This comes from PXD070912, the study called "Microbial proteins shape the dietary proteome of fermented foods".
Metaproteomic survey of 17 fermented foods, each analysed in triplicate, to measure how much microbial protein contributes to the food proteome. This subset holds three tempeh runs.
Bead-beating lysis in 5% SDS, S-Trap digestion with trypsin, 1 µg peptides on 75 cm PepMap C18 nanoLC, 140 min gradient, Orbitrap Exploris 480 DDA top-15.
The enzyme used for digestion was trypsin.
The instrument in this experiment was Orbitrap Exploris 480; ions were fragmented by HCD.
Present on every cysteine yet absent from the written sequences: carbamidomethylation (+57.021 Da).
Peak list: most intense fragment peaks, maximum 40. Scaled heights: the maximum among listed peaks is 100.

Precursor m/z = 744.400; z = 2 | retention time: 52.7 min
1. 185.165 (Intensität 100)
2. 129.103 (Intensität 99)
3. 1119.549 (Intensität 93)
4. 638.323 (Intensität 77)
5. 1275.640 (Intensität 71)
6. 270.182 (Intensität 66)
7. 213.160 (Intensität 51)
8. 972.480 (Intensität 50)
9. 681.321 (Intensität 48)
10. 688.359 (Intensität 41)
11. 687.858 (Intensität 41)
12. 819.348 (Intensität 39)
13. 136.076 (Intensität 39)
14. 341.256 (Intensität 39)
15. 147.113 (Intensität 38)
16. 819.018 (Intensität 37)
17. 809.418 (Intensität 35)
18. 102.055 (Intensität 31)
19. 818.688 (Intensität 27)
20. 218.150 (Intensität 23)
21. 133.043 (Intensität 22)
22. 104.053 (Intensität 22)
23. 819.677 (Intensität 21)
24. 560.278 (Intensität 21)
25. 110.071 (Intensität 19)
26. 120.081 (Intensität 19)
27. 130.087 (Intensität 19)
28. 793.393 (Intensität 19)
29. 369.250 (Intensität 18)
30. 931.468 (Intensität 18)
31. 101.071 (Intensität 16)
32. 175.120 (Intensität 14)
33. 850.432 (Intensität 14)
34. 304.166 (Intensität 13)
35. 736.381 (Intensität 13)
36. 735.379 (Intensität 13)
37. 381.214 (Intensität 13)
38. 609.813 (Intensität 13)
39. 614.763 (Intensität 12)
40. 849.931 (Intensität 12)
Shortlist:
#1 IVGVFYKGNEYAK [0.99]
Elemental formula: C71H106N16O19 | Monoisotopic mass: 1486.7820 Da | Share of listed intensity explained: 77% | Bonds covered: 10 of 12 | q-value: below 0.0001 | Residues the ladder does not order: G8-E10
Assignments: y(1) (147.113); y(2) (218.150); y(3) (381.214); y(6) (681.321); y(7) (809.418); y(8) (972.480); y(9) (1119.549); y(9)++ (560.278); y(10)++ (609.813); y(11) (1275.640); y(11)++ (638.323); y(12)++ (687.858); b(2) (213.160); b(3) (270.182); b(4) (369.250); y(1)-H2O (129.103); y(1)-NH3 (130.087); a(2) (185.165); a(4) (341.256); GVF internal (304.166); imm(E) (102.055); imm(F) (120.081); imm(Y) (136.076); y(12)++ isotope (688.359)